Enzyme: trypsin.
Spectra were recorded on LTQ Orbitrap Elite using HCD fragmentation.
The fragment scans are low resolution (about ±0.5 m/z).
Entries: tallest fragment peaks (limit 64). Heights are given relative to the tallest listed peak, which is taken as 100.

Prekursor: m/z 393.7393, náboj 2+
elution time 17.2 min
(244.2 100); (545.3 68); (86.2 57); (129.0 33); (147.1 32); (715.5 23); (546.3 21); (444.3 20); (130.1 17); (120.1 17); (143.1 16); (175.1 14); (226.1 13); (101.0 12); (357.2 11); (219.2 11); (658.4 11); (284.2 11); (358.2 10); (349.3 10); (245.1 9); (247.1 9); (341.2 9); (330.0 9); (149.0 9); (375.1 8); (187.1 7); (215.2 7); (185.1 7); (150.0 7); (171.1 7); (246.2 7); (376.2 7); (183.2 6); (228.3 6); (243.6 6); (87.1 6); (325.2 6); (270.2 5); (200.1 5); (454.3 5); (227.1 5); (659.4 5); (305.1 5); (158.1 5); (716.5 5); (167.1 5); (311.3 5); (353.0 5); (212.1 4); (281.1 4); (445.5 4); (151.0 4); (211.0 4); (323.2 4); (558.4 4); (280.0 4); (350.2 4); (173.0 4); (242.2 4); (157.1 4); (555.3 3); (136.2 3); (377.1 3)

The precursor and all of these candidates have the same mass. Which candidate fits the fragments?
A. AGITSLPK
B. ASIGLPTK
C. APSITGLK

AGITSLPK, option A. b and y ions matched to peaks: 11 for A, 3 for B and 3 for C.

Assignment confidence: very high
Annotation: y1+ = 147.1 | y2+ = 244.2 | y3+ = 357.2 | y4+ = 444.3 | y5+ = 545.3 | y6+ = 658.4 | y6++ = 330.0 | y7+ = 715.5 | b2+ = 129.0 | b3+ = 242.2 | y2-H2O+ = 226.1 | y7-H2O++ = 349.3 | b4-H2O+ = 325.2 | a2+ = 101.0 | immonium L/I = 86.2 | y4+ isotope = 445.5 | y5+ isotope = 546.3 | y6+ isotope = 659.4 | y7+ isotope = 716.5